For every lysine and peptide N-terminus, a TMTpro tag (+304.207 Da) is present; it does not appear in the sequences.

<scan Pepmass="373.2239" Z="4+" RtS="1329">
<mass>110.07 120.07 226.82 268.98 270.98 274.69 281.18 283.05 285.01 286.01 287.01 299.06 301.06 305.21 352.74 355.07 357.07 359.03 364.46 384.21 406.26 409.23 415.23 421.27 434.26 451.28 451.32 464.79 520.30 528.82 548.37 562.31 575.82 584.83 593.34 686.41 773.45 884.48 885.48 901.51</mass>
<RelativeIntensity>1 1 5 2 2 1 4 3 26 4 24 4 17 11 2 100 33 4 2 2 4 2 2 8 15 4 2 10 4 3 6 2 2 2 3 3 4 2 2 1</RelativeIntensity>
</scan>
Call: EQSHRPK
Probability: 99%
Modified residues: only the fixed ones | Intensity explained: 23% | Protein match: Uncharacterized protein (B9G79_16225, A0A1Z3NC10) | Organism: Bdellovibrio bacteriovorus | Observed mass: 1488.866 Da
Peak identities:
immonium H: 110.07
y2(2+): 274.69
y4(3+): 281.18
tag ion: 305.21
y3(2+): 352.74
a1: 406.26
y4(2+): 421.27
b1: 434.26
y1: 451.32
y5(2+): 464.79
y6-NH3(2+): 520.30
y6(2+): 528.82
y2: 548.37
b2: 562.31

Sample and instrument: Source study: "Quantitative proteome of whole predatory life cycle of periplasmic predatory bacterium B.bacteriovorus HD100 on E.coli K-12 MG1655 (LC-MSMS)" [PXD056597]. The biological material was derived from Bdellovibrio bacteriovorus HD100. Recorded for this sample: strain: HD100 and K-12 MG1655; material: cell pellet; genotype: wild type; medium: Ca/HEPES buffer. Enzymatic digestion was performed using trypsin. The instrument in this experiment was Orbitrap Fusion Lumos.